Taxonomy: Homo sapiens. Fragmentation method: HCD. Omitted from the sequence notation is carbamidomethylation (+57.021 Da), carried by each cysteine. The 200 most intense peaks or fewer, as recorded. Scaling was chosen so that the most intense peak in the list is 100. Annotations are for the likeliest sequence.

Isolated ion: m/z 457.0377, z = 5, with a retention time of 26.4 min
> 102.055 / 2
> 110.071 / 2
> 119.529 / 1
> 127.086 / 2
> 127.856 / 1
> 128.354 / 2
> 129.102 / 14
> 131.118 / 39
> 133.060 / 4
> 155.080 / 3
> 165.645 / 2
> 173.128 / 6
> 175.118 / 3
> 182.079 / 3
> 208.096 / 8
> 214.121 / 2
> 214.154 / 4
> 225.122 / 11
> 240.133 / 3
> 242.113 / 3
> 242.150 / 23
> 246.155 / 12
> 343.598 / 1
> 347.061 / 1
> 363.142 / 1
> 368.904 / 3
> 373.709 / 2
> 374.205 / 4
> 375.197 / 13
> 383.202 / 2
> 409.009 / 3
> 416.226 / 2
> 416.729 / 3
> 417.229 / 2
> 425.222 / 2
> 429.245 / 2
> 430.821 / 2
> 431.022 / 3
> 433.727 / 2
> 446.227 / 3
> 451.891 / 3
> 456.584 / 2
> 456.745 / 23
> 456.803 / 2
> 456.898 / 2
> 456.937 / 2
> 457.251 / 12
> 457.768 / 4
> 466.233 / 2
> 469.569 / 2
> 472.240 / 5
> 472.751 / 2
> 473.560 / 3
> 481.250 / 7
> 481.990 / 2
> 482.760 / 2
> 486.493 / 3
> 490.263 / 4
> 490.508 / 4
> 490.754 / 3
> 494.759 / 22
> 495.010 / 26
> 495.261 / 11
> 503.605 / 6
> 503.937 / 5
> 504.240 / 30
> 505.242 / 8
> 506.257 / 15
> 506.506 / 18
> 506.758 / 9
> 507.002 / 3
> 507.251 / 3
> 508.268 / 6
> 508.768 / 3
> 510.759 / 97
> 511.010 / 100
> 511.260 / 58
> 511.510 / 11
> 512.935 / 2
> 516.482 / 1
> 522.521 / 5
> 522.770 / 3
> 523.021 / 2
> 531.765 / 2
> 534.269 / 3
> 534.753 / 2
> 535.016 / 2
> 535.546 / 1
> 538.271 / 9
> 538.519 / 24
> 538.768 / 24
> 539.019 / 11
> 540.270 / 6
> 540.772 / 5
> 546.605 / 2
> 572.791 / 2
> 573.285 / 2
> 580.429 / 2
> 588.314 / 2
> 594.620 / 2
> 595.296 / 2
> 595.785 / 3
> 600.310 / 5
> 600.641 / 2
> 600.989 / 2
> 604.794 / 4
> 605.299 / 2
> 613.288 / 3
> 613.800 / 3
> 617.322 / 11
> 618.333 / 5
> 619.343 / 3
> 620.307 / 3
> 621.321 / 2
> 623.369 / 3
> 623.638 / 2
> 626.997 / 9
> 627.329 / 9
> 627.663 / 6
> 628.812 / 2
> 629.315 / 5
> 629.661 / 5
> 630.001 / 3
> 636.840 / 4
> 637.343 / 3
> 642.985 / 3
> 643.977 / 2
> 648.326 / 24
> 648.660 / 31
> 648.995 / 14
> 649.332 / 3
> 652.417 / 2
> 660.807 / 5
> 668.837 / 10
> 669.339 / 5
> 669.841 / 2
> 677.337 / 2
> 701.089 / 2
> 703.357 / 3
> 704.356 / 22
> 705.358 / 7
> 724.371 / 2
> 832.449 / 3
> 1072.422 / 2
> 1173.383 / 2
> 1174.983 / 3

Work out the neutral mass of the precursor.
2280.152 Da, obtained as 5 × (m/z − 1.00728).

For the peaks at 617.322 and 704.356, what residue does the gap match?
With a residue mass of 87.032, serine (S) matches the gap of 87.034.

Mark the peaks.
175.118 (y1 +R) | 246.155 (y2 +A) | 375.197 (y3 +E) | 504.240 (y4 +E) | 617.322 (y5 +L) | 704.356 (y6 +S) | 832.449 (y7 +K) | 416.729 (y7++) | 481.250 (y8++ +E) | 538.768 (y9++ +D) | 660.807 (y11++ +PM[+15.9949]) | 600.310 (y15+++) | 629.315 (y16+++ +S) | 648.326 (y17+++ +G) | 242.150 (b2 +LQ) | 472.240 (y8-H2O++) | 628.812 (y11-CH4SO++) | 225.122 (b2-NH3) | 466.233 (b5-NH3) | 214.154 (a2) | 242.113 (internal PGS) | 102.055 (imm(E)) | 417.229 (y7++ 13C) | 505.242 (y4 13C) | 600.641 (y15+++ 13C) | 648.660 (y17+++ 13C) | 648.995 (y17+++ 13C2) | 649.332 (y17+++ 13C3) | 705.358 (y6 13C)

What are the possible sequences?
  LQPGSPRKPPM[+15.9949]DEKSLEEAR [firm]